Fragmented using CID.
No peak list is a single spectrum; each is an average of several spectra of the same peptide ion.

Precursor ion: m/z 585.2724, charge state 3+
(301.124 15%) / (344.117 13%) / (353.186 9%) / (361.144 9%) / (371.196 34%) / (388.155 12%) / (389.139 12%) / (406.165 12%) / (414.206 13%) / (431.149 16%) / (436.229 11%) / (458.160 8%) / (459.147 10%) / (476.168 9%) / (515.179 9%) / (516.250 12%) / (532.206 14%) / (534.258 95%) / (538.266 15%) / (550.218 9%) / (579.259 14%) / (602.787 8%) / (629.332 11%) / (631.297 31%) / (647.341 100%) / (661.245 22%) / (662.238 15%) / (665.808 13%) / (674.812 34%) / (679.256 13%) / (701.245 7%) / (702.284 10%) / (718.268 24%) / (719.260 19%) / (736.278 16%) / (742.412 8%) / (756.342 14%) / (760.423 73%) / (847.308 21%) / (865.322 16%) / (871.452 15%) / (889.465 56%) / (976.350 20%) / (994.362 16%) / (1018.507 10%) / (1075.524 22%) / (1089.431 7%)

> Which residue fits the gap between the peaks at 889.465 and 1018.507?
The spacing comes out at 129.042. That corresponds to glutamate (E), residue mass 129.043.

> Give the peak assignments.
371.196 [y3 +HSK]; 534.258 [y4 +Y]; 647.341 [y5 +I]; 760.423 [y6 +L]; 889.465 [y7 +E]; 1018.507 [y8 +E]; 1075.524 [y9 +G]; 538.266 [y9 2+]; 602.787 [y10 2+ +E]; 631.297 [y11 2+ +G]; 674.812 [y12 2+ +S]; 756.342 [y13 2+ +Y]; 406.165 [b3 +QNY]; 550.218 [b5 +SG]; 679.256 [b6 +E]; 736.278 [b7 +G]; 865.322 [b8 +E]; 994.362 [b9 +E]; 353.186 [y3-H2O]; 516.250 [y4-H2O]; 629.332 [y5-H2O]; 742.412 [y6-H2O]; 871.452 [y7-H2O]; 436.229 [y7-H2O 2+]; 665.808 [y12-H2O 2+]; 388.155 [b3-H2O]; 389.139 [b3-NH3]; 476.168 [b4-NH3]; 532.206 [b5-H2O]; 661.245 [b6-H2O]; 718.268 [b7-H2O]; 847.308 [b8-H2O]; 976.350 [b9-H2O]; 1089.431 [b10-H2O]; 579.259 [precursor-H2O 3+]; 301.124 [int(YH)]; 414.206 [int(IYH)]; 662.238 [b6-H2O isotope]; 719.260 [b7-H2O isotope]

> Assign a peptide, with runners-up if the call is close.
* QNYSGEGEELIYHSK (confident)

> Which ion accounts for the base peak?
You are looking at y5 at m/z 647.341, which corresponds to the last 5 residues (IYHSK), charge 1+.

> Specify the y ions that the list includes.
y3, y4, y5, y6, y7, y8, y9, y10, y11, y12 and y13.

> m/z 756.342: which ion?
The signal at m/z 756.342 corresponds to y13 2+, namely the last 13 residues (YSGEGEELIYHSK), charge 2+.